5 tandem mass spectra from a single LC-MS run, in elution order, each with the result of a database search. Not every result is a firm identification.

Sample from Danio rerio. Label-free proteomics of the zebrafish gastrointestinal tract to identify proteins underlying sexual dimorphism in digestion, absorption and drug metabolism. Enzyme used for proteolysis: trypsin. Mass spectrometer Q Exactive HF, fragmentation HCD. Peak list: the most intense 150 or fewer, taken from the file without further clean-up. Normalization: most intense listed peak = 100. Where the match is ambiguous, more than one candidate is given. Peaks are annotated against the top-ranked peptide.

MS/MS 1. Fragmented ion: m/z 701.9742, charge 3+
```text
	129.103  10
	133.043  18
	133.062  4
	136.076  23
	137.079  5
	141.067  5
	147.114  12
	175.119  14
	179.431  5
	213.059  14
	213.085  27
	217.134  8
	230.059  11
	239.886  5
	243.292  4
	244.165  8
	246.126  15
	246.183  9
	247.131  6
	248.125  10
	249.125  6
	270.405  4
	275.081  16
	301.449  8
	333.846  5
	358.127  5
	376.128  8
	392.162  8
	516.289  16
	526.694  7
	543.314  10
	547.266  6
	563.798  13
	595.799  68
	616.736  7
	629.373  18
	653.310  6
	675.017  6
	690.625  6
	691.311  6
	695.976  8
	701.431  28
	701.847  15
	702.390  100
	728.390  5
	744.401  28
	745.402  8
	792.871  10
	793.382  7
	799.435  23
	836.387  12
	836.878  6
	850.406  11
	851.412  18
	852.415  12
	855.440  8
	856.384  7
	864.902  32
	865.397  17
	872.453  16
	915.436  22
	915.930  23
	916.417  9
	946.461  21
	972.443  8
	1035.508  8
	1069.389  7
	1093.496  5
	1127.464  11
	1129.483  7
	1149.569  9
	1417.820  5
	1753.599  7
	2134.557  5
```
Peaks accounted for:
175.119: y1
516.289: y4
629.373: y5
744.401: y6
872.453: y7
1035.508: y8
1149.569: y9
792.871: y13²⁺
836.387: y14²⁺
864.902: y15²⁺
972.443: y17²⁺
275.081: b2
376.128: b3
1069.389: b10
855.440: y7-NH3
856.384: y15-NH3²⁺
133.043: a1
695.976: prec-H2O³⁺
136.076: immonium Y
137.079: immonium Y iso1
745.402: y6 iso1
865.397: y15²⁺ iso1
Proposed sequence: C(cam)NTGSGNIENYQDINQVR plus a sodium ion in place of a proton (+21.982 Da), site not determined (prob. 0.90)

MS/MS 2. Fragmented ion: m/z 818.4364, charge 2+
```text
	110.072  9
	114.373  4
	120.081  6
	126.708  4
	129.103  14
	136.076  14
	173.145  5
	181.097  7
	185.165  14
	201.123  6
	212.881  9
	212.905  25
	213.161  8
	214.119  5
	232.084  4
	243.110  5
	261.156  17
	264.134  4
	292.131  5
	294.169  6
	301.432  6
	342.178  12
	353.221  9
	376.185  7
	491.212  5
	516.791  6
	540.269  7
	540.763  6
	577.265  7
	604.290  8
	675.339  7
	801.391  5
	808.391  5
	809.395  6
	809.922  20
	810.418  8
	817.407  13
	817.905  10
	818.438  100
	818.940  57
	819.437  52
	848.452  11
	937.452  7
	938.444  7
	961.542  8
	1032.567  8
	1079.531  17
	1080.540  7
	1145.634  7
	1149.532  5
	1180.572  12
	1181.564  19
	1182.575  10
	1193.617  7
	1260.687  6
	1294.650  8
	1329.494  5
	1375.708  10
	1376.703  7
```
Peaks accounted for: nothing assigned
Proposed sequence: none found

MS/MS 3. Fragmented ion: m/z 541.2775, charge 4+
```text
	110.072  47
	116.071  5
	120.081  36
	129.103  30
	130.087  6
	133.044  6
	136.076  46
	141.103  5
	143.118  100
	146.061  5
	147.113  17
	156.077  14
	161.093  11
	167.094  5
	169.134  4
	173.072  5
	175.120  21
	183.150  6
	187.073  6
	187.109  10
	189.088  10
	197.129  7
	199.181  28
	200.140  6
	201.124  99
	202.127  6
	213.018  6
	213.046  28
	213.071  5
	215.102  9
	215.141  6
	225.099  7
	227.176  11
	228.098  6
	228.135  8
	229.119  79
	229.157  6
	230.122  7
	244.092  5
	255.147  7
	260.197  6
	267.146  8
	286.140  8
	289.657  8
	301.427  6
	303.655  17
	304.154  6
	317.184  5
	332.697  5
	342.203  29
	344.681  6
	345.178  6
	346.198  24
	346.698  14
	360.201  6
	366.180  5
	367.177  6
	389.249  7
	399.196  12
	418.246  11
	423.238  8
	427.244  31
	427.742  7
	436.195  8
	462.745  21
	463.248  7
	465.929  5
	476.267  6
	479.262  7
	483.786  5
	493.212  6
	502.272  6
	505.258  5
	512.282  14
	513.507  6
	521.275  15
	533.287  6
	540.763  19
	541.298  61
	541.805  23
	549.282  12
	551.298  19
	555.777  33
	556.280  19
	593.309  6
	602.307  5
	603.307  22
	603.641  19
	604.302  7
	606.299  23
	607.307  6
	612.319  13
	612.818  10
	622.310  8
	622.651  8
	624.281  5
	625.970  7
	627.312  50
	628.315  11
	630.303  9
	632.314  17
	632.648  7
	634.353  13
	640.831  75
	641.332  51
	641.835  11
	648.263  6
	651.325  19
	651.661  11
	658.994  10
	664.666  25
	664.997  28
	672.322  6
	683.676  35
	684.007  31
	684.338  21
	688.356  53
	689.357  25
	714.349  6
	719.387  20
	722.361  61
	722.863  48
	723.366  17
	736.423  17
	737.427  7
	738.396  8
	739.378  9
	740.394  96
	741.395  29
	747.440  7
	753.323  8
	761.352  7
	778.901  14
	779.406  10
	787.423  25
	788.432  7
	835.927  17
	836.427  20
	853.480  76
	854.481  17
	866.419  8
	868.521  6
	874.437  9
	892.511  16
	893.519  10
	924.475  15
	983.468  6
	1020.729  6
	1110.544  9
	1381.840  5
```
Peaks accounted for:
175.120: y1
423.238: y3
551.298: y4
688.356: y5
344.681: y5²⁺
787.423: y6
924.475: y7
462.745: y7²⁺
1110.544: y9
555.777: y9²⁺
612.319: y10²⁺
640.831: y11²⁺
722.361: y12²⁺
778.901: y13²⁺
835.927: y14²⁺
622.310: y15³⁺
651.325: y16³⁺
683.676: y17³⁺
606.299: b5
303.655: b5²⁺
719.387: b6
360.201: b6²⁺
533.287: y4-H2O
267.146: y4-H2O²⁺
603.307: y10-H2O²⁺
632.314: y11-NH3²⁺
183.150: a2
228.135: internal GLG
366.180: internal EHV
110.072: immonium H
120.081: immonium F
136.076: immonium Y
304.154: b5²⁺ iso1
463.248: y7²⁺ iso1
556.280: y9²⁺ iso1
607.307: b5 iso1
612.818: y10²⁺ iso1
641.332: y11²⁺ iso1
641.835: y11²⁺ iso2
651.661: y16³⁺ iso1
684.007: y17³⁺ iso1
684.338: y17³⁺ iso2
689.357: y5 iso1
722.863: y12²⁺ iso1
723.366: y12²⁺ iso2
779.406: y13²⁺ iso1
788.432: y6 iso1
836.427: y14²⁺ iso1
Proposed sequence: LPSH(cam)NIYGLGEHVHQTFR (prob. 0.75) / (cam)-LPSHNIYGLGEHVHQTFR (prob. 0.10) / none of these (prob. 0.15)
The peaks do not settle the modification site.

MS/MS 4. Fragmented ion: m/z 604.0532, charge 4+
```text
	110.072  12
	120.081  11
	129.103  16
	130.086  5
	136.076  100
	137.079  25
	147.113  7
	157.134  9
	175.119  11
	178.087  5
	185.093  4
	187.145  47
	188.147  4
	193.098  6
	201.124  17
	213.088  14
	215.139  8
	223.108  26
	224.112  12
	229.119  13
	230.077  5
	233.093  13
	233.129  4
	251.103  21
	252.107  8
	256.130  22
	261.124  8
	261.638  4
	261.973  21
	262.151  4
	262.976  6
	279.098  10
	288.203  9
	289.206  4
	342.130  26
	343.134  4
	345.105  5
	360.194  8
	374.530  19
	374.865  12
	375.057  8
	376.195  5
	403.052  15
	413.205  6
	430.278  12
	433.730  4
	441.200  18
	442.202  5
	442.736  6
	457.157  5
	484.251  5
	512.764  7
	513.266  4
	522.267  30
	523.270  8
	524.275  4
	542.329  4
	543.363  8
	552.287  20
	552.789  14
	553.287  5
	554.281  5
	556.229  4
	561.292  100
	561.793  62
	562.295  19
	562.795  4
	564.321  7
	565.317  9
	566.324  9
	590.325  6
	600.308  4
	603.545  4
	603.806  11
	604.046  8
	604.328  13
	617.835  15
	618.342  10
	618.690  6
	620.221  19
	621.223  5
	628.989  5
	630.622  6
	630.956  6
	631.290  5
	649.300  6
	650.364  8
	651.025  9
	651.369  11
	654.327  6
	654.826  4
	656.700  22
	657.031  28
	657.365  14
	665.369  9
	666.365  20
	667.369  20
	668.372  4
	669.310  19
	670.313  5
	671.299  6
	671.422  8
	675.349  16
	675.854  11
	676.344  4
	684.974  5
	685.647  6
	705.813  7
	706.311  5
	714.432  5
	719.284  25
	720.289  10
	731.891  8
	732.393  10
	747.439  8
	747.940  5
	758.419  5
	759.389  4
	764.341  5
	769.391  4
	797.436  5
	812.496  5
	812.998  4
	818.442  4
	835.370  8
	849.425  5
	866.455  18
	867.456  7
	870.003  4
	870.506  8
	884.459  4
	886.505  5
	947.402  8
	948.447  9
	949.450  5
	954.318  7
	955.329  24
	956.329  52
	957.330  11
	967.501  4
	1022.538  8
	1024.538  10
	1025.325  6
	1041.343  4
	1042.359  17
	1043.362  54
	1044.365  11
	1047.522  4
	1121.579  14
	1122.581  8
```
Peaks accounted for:
175.119: y1
288.203: y2
430.278: y4
543.363: y5
671.422: y7
886.505: y9
279.098: b2
671.299: b11²⁺
764.341: b13²⁺
705.813: b12-H2O²⁺
251.103: a2
110.072: immonium H
136.076: immonium Y
137.079: immonium Y iso1
252.107: a2 iso1
706.311: b12-H2O²⁺ iso1
Proposed sequence: YDLAAH(cam)HSELM(ox)SVSQGAIAALR (prob. 0.15) / YDLAAHH(cam)SELM(ox)SVSQGAIAALR (prob. 0.15) / YDLAAHHSE(cam)LM(ox)SVSQGAIAALR (prob. 0.05) / none of these (prob. 0.65)
The peaks do not settle the modification site.

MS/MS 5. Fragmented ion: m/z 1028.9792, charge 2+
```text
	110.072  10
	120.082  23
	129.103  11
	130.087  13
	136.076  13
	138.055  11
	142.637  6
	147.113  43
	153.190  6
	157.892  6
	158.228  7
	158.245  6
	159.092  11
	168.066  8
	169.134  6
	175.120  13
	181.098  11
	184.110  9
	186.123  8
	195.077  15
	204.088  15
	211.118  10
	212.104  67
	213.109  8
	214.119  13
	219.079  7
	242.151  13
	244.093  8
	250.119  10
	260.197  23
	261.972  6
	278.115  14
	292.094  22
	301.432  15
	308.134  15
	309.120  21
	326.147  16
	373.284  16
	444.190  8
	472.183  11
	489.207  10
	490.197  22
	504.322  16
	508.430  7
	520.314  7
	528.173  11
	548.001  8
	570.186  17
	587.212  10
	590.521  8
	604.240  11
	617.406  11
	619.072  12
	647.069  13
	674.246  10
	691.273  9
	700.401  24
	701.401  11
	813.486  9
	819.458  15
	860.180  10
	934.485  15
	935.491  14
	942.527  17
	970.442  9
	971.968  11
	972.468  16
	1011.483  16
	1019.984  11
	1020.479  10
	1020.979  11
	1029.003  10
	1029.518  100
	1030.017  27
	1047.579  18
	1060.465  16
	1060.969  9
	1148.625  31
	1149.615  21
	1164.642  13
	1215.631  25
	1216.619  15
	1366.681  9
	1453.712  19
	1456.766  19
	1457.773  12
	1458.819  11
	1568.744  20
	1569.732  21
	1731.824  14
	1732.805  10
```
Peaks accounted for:
147.113: y1
260.197: y2
373.284: y3
504.322: y4
617.406: y5
819.458: y7
934.485: y8
1047.579: y9
1148.625: y10
1366.681: y11
1453.712: y12
1568.744: y13
1731.824: y14
971.968: y16²⁺
212.104: b2
326.147: b3
489.207: b4
604.240: b5
691.273: b6
129.103: y1-H2O
130.087: y1-NH3
195.077: b2-NH3
308.134: b3-H2O
309.120: b3-NH3
472.183: b4-NH3
587.212: b5-NH3
674.246: b6-NH3
184.110: a2
1019.984: prec-H2O²⁺
250.119: internal NY-CO
278.115: internal NY
490.197: internal PNYD
136.076: immonium Y
159.092: immonium W
213.109: b2 iso1
935.491: y8 iso1
972.468: y16²⁺ iso1
1020.479: prec-H2O²⁺ iso1
1020.979: prec-H2O²⁺ iso2
Proposed sequence: NPNYDSW(diox)TIDSDIMLIK (prob. 0.90)
Explained intensity: 46%
Cleavages seen: 15 of 16